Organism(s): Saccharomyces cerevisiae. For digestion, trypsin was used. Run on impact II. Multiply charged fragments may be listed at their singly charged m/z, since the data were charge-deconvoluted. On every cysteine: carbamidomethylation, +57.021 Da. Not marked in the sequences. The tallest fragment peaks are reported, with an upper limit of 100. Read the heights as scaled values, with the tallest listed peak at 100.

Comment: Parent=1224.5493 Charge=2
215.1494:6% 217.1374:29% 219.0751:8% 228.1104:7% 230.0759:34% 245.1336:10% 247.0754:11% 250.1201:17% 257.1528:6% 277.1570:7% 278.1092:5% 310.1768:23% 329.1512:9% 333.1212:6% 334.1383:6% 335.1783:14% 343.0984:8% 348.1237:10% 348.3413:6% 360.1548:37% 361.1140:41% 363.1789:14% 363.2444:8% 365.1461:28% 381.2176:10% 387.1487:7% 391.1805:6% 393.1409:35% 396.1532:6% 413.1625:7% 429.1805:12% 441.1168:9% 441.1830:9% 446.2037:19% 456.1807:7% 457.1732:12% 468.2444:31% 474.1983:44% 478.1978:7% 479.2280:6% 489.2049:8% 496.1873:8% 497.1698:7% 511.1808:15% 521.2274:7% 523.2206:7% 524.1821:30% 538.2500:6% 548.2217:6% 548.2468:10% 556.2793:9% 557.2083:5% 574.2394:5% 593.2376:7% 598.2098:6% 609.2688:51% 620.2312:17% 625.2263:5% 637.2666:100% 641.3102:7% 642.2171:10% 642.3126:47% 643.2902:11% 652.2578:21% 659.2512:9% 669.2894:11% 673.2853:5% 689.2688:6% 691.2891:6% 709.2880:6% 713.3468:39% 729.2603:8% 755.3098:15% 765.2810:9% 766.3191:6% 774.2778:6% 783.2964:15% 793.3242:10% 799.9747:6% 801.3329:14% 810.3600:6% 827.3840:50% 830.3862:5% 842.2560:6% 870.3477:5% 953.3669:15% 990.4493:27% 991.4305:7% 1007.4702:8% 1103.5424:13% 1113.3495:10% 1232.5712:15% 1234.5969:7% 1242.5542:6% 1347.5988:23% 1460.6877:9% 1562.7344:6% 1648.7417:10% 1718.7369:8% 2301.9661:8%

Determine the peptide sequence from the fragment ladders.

The precursor ion at m/z 1224.5493 carries charge 2+, so its neutral mass is 2447.084 Da.

Starting from water plus a proton (19.018), the y series reads from the C-terminus:
y2 310.1768: +291.1590 = tentatively K + Y, order unknown
y3 381.2176: +71.0408 = A
y4 468.2444: +87.0268 = S
y6 642.3126: +174.0682 = possibly S + S
y7 713.3468: +71.0342 = A
y8 827.3840: +114.0372 = N
y9 990.4493: +163.0653 = Y
y10 1103.5424: +113.0931 = L/I
y11 1232.5712: +129.0288 = E
y12 1347.5988: +115.0276 = D
y13 1460.6877: +113.0889 = L/I
Subtract the last y ion from the whole peptide (MH+): 987.40 = a gap of unknown composition

b series, read from the N-terminus, starting from a proton (1.007):
b2 245.1336: +244.1263 = tentatively F + P, or L/I + M, order unknown
b3 360.1548: +115.0212 = D
b4 474.1983: +114.0435 = N
b5 637.2666: +163.0683 = Y

From b 637.2666, y 1460.6877 and the neutral mass: 351.14 = a gap of unknown composition

These singly charged ions give only part of the sequence: [gap 244.1263]DNY[gap 351.14]LDELYNA[gap 174.0682]SA[gap 291.1590]. Read L as L or I.

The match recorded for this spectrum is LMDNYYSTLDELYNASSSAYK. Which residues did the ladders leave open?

- LM: calculated 244.125, observed 244.1263
- YST: calculated 351.143, observed 351.14
- SS: calculated 174.064, observed 174.0682
- YK: calculated 291.158, observed 291.1590
Its calculated mass is 2447.084 Da, and the precursor gives 2447.084.

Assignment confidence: very strong
Marked peaks: 637.2666 [b(5)], 609.2688 [a(5)], 827.3840 [y(8)], 642.3126 [y(6)], 474.1983 [b(4)], 361.1140 [int(MDN)], 713.3468 [y(7)], 360.1548 [b(3)], 393.1409 [int(DNY)], 230.0759 [int(DN)], 468.2444 [y(4)], 524.1821 [int(MDNY)], 217.1374 [a(2)], 990.4493 [y(9)], 1347.5988 [y(12)], 310.1768 [y(2)], 446.2037 [a(4)], 620.2312 [b(5)-NH3], 1232.5712 [y(11)], 783.2964 [b(6)-NH3], 1103.5424 [y(10)], 457.1732 [b(4)-NH3], 247.0754 [int(MD)], 1648.7417 [y(15)], 381.2176 [y(3)], 245.1336 [b(2)], 1460.6877 [y(13)], 1718.7369 [b(14)-NH3], 2301.9661 [b(20)], 538.2500 [y(5)-NH3], 810.3600 [y(8)-NH3], 870.3477 [b(7)-NH3]